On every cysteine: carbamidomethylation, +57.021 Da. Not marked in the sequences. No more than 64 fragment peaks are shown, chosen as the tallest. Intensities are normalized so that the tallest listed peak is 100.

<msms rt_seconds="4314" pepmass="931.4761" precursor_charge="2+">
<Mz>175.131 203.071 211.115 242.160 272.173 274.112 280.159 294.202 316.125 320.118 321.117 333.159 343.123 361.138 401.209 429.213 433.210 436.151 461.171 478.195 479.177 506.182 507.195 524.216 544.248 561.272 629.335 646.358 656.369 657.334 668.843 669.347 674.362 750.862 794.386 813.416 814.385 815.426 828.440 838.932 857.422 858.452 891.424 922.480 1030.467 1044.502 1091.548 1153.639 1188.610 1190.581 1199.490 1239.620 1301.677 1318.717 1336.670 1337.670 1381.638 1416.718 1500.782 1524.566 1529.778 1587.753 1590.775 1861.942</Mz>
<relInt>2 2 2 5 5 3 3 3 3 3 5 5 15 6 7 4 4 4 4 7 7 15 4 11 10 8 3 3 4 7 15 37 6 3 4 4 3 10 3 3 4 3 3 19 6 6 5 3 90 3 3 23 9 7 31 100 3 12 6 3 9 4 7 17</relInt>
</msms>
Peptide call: QGFIDLPEFPFGLEPR (prob. 99%)
Mods: none; Explained intensity: 39%; Cleavages seen: 9 of 15; Observed mass: 1860.938 Da; Order not fixed by the main ion series: Q1-G2, E8-F9, P10-L13, P15-R16
Labelled peaks:
mz,ion
272.173,y2
316.125,b3-NH3
333.159,b3
401.209,y3
429.213,b4-NH3
544.248,b5-NH3
561.272,b5
646.358,a6
657.334,b6-NH3
674.362,b6
815.426,y7
838.932,y14++
858.452,y15-H2O++
922.480,parent-H2O++
1091.548,y9
1188.610,y10
1301.677,y11
1416.718,y12
1529.778,y13
1590.775,b14
1861.942,parent

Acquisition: The digesting enzyme was trypsin.